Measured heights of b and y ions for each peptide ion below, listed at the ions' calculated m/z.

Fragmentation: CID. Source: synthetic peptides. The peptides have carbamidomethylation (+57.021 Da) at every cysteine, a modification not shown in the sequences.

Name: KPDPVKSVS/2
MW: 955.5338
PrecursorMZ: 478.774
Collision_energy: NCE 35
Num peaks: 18
205.1183 4 y2
226.1550 39 b2
292.1503 2 y3
333.2027 2 b6(2+)
341.1819 69 b3
366.2003 2 y7(2+)
376.7187 8 b7(2+)
414.7267 17 y8(2+)
420.2453 10 y4
426.2529 100 b8(2+)
519.3137 2 y5
537.3031 21 b5
616.3665 87 y6
665.3981 47 b6
731.3934 25 y7
752.4301 5 b7
828.4462 26 y8
851.4985 3 b8

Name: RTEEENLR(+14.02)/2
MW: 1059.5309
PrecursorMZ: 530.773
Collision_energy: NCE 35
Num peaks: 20
189.1346 79 y1
258.1561 12 b2
258.6243 8 b4(2+)
302.2187 32 y2
323.1456 3 b5(2+)
337.6770 6 y5(2+)
380.1670 5 b6(2+)
387.1987 37 b3
402.1983 7 y6(2+)
416.2616 100 y3
436.7090 8 b7(2+)
452.7222 30 y7(2+)
516.2413 72 b4
545.3042 79 y4
645.2839 71 b5
674.3468 63 y5
759.3268 35 b6
803.3893 31 y6
872.4108 96 b7
904.4371 51 y7

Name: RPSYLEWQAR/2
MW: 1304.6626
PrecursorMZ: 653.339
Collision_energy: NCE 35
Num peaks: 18
254.1611 4 b2
466.7349 4 b7(2+)
504.2565 9 b4
526.7616 9 y8(2+)
530.7642 13 b8(2+)
560.2939 91 y4
566.2827 9 b9(2+)
575.2880 9 y9(2+)
617.3406 17 b5
689.3365 9 y5
746.3832 100 b6
802.4206 13 y6
932.4625 22 b7
965.4839 9 y7
1052.5160 17 y8
1060.5210 26 b8
1131.5582 35 b9
1149.5687 57 y9

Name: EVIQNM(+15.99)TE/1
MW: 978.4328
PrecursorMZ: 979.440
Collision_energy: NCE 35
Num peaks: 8
396.1435 19 y3
470.2609 4 b4
510.1864 57 y4
584.3038 18 b5
638.2450 80 y5
731.3392 39 b6
751.3291 100 y6
832.3869 54 b7